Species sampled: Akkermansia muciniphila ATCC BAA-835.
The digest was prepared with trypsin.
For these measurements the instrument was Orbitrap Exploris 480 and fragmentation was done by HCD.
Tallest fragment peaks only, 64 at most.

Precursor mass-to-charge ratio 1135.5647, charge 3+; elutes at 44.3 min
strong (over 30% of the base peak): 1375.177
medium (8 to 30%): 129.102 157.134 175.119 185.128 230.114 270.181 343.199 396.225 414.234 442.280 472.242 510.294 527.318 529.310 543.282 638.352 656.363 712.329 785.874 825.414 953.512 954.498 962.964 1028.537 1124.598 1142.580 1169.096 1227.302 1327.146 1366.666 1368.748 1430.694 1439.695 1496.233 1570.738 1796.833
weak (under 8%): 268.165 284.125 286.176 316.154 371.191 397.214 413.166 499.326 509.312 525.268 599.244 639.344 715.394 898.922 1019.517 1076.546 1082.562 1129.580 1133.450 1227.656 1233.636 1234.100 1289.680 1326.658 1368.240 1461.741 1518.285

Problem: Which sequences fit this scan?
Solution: ALTQLEPGEEWLLKPEPSEDNPCLWSPGIR
Reliability: 0.99

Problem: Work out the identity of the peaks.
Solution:
1375.177  y_24++
230.114  internal TQ
1439.695  y_25++
1796.833  y_16
185.128  b_2
962.964  y_17++
527.318  b_5
414.234  b_4
656.363  b_6
1142.580  y_10
157.134  a_2
638.352  b_6-H2O
396.225  b_4-H2O
712.329  internal PGEEWL
529.310  y_5
343.199  internal LTQ
1496.233  y_26++
1028.537  y_9
175.119  y_1
442.280  y_4
1366.666  y_24-NH3++
1430.694  y_25-H2O++
785.874  y_14++
472.242  internal TQLE
1169.096  y_20++
1570.738  y_14
510.294  b_5-NH3
413.166  internal EPGE
639.344  b_6-NH3
499.326  a_5
286.176  b_3
898.922  y_16++
715.394  y_6
599.244  internal PGEEW
268.165  b_3-H2O
1129.580  prec-H2O+++
371.191  internal QLE
509.312  b_5-H2O
1326.658  y_23++
397.214  b_4-NH3
284.125  internal EPG
1019.517  y_18++

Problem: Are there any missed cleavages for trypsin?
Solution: Count: 0.

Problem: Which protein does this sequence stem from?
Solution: L-glutamate gamma-semialdehyde dehydrogenase (Amuc_2066, B2UPA5), residues 851 to 880.

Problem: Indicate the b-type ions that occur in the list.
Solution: b2, b3, b4, b5 and b6.